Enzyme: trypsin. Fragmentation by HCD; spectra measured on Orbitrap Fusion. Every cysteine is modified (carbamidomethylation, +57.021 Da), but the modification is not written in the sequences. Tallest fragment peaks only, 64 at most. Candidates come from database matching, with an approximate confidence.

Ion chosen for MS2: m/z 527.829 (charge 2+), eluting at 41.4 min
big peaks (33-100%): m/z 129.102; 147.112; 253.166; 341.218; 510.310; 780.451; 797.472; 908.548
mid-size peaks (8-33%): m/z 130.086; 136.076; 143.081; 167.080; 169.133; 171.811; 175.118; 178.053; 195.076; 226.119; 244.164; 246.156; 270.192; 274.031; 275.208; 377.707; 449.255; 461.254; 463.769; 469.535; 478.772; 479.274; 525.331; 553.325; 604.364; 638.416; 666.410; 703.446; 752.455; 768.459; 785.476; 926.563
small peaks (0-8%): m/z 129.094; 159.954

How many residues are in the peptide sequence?
A total of 8 residues.

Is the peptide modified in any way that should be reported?
Modifications to report: none.

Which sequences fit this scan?
IRPWINKK, probability 99%

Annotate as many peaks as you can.
* 147.112 = y1
* 275.208 = y2
* 270.192 = b2
* 553.325 = b4
* 666.410 = b5
* 780.451 = b6
* 908.548 = b7
* 129.102 = y1-18
* 130.086 = y1-17
* 253.166 = b2-17
* 525.331 = a4
* 638.416 = a5
* 752.455 = a6

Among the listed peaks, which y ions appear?
y1 and y2.